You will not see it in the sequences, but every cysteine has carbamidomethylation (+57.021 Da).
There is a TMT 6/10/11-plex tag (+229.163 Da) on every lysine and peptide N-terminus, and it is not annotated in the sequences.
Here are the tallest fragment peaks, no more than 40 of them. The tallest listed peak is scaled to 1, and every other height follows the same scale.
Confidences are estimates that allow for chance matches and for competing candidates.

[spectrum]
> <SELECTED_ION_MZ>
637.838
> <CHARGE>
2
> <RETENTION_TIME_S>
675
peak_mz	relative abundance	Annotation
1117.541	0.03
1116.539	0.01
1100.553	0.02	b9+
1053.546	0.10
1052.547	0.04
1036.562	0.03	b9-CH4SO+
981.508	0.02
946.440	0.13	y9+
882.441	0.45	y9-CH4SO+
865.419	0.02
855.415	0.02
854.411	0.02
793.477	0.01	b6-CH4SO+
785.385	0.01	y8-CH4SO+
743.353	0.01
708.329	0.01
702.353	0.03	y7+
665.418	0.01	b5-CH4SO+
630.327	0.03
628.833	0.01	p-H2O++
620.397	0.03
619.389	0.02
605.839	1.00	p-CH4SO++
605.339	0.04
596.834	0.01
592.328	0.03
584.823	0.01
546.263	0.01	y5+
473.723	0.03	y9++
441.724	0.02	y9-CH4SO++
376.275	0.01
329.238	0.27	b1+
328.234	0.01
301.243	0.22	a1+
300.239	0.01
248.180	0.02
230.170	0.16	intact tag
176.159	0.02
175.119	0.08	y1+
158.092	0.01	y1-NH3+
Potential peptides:
1. VPM[+15.9949]GVQAGDR, 0.90
Elemental formula: C50[13C]4H92N15[15N]O17S
From protein: Putative mitochondrial 10 kDa heat shock protein (CTHT_0031390, G0S4L1)
Protein's organism: Chaetomium thermophilum
Measured neutral mass: 1273.661 Da

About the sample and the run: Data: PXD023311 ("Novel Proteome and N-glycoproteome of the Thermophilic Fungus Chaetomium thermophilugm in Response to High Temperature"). The specimen is from Thermochaetoides thermophila. Conditions of this sample: strain: CGMCC 3.17990; material: mycelium; medium: CCM medium; time: 3 days growth; temperature: 30, 50 and 55 °C mixed in one TMT set; fraction: 1. Protein cleavage by trypsin. Instrument: Q Exactive Plus; fragmentation: HCD.